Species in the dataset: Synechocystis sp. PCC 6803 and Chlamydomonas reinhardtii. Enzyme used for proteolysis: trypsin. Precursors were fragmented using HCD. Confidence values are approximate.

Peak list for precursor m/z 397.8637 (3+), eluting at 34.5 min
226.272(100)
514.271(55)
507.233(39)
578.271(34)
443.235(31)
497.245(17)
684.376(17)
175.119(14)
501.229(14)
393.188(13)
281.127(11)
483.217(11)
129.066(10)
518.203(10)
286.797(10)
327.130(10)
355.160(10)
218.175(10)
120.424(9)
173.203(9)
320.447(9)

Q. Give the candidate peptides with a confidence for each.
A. AGSEVGLANAM(+15.99)R
Estimated confidence: very high, 99%

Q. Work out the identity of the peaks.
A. 175.119 [y1], 393.188 [y3], 507.233 [y4], 578.271 [y5], 129.066 [b2], 501.229 [b6], 443.235 [y4-CH4SO], 514.271 [y5-CH4SO], 281.127 [y5-NH3^2+], 684.376 [y7-CH4SO], 327.130 [b4-H2O], 483.217 [b6-H2O]

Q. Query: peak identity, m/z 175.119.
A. m/z 175.119: y1, the last residue (R), charge 1+.

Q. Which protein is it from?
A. glutamate--tRNA ligase (CHLRE_11g467547v5, A8JF35, Chlamydomonas reinhardtii), residues 364 to 375.

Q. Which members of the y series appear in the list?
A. y1, y3, y4 and y5.